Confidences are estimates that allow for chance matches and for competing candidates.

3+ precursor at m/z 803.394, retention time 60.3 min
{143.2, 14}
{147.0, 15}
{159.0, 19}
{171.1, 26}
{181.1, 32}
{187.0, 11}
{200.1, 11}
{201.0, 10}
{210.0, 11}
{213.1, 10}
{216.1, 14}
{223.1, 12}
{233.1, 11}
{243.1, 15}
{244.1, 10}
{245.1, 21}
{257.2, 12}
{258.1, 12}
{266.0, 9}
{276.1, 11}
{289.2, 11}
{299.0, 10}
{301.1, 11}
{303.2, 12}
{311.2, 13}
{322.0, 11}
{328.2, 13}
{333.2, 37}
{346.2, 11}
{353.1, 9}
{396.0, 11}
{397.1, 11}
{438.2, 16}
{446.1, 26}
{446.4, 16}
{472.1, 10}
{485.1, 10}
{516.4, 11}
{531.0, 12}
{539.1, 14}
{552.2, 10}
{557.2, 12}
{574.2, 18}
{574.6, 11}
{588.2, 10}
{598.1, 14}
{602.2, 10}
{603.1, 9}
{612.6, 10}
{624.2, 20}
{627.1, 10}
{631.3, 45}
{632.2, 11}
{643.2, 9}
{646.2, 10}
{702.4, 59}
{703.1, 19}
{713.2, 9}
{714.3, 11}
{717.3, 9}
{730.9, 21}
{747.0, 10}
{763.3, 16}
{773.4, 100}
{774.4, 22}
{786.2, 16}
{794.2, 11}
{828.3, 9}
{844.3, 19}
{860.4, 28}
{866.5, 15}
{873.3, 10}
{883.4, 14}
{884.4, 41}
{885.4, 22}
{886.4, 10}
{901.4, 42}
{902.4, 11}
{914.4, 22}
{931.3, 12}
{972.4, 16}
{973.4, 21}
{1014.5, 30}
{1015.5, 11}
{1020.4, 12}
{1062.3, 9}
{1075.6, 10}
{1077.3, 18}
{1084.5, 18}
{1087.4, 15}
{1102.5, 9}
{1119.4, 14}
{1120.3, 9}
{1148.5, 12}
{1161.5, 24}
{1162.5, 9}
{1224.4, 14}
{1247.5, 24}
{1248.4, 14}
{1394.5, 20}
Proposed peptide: VAYSNDGHQFQFIQAAGQLGEK
Chance of being right: 99%
Mods: none
Formula: C107H158N30O34
Calculated monoisotopic mass: 2407.1557 Da
Matched intensity: 39%
Backbone bonds with an ion: 13 of 21
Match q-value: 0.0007
Precursor neutral mass: 2407.160 Da
Stretches of unproven order: V1-A2, Y3-H8, F10-Q11, Q18-L19
Marked peaks: {"147.0": "y1", "276.1": "y2", "333.2": "y3", "574.2": "y5", "631.3": "y6", "702.4": "y7", "773.4": "y8", "901.4": "y9", "1014.5": "y10", "171.1": "b2", "844.3": "b8", "972.4": "b9", "1247.5": "b11", "624.2": "b11^2", "1394.5": "b12", "557.2": "y5-17", "883.4": "y9-18", "884.4": "y9-17", "1119.4": "b10 or y20^2", "774.4": "y8 M+1", "885.4": "y9-17 M+1", "902.4": "y9 M+1", "1015.5": "y10 M+1", "1248.4": "b11 M+1"}

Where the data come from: Digestion protease: trypsin. Fragmented using HCD. MS2 resolution: low (0.5 m/z tolerance).